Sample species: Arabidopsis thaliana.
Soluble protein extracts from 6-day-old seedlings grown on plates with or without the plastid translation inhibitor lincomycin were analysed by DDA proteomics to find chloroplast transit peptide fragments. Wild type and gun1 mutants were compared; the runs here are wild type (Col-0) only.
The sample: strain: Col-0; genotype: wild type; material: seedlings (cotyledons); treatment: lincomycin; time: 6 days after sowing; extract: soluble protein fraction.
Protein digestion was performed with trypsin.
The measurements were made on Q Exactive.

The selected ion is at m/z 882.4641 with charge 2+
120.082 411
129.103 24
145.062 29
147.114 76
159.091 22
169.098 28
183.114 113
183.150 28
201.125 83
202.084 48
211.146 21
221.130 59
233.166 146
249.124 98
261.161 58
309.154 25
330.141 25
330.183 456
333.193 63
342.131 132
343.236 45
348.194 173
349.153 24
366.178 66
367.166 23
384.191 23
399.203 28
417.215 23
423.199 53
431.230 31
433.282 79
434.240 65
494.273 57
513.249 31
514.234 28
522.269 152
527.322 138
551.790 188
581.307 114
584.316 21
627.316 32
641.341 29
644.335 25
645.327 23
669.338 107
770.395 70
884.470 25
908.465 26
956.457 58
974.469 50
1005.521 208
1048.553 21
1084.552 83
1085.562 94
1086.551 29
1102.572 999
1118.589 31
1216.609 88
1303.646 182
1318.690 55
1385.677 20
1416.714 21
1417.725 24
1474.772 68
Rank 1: VTFISNPPNNVFTWK (very high)
Chemical formula: C84H122N20O22 | Matched intensity: 76% | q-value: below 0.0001 | Neutral mass: 1762.914 Da | Order taken from the database: V1-T2
Labelled peaks:
120.082  F immonium
129.103  y(1)-18
147.114  y(1)
159.091  W immonium
183.114  b(2)-18
201.125  b(2)
202.084  int SN
221.130  int TF-28
233.166  int FI-28
249.124  int TF
261.161  int FI
309.154  int NPP
330.183  b(3)-18
333.193  y(2)
348.194  b(3)
417.215  y(3)-17
423.199  int NPPN
434.240  y(3)
522.269  int PPNNV
551.790  y(9)^2+
581.307  y(4)
644.335  b(6)-18
645.327  b(6)-17
669.338  int PPNNVF
908.465  y(7)
1005.521  y(8)
1084.552  b(10)
1085.562  y(9)-17
1102.572  y(9)
1216.609  y(10)
1303.646  y(11)
1416.714  y(12)
1417.725  y(12) M+1